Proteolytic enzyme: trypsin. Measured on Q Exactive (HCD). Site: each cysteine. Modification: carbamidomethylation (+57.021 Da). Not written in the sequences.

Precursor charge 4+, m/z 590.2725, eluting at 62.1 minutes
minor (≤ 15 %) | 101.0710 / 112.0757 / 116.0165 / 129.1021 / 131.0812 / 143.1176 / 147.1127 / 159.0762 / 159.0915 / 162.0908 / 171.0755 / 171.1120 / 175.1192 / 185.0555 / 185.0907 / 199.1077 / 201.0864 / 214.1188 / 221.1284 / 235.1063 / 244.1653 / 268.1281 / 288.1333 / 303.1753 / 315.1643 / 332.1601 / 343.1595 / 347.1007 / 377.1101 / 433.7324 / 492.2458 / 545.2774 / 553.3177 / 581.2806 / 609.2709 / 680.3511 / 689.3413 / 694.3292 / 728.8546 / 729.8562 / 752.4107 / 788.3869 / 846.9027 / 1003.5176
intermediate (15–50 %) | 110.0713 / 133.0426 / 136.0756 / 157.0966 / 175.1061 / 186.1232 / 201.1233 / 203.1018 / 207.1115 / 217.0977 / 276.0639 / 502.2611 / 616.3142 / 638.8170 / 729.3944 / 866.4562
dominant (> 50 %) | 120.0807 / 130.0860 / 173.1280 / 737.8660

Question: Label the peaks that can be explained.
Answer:
175.1192,y1
545.2774,y4
616.3142,y5
729.3944,y6
866.4562,y7
433.7324,y7^2
1003.5176,y8
502.2611,y8^2
638.8170,y10^2
689.3413,y11^2
737.8660,y12^2
492.2458,y12^3
788.3869,y13^2
203.1018,b2
728.8546,y12-H2O^2
185.0907,b2-H2O
332.1601,b3-H2O
175.1061,a2
131.0812,int(SA-CO)
159.0762,int(SA)
171.1120,int(TP-CO)
199.1077,int(TP)
207.1115,int(FS-CO)
217.0977,int(FS-H2O)
235.1063,int(FS)
276.0639,int(CD)
347.1007,int(ACD)
377.1101,int(CDT)
101.0710,Q immonium
110.0713,H immonium
120.0807,F immonium
133.0426,C(cam) immonium
159.0915,W immonium

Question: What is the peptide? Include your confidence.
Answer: TTFSACDTPTSWHHIAQQNR
Estimated probability: 0.99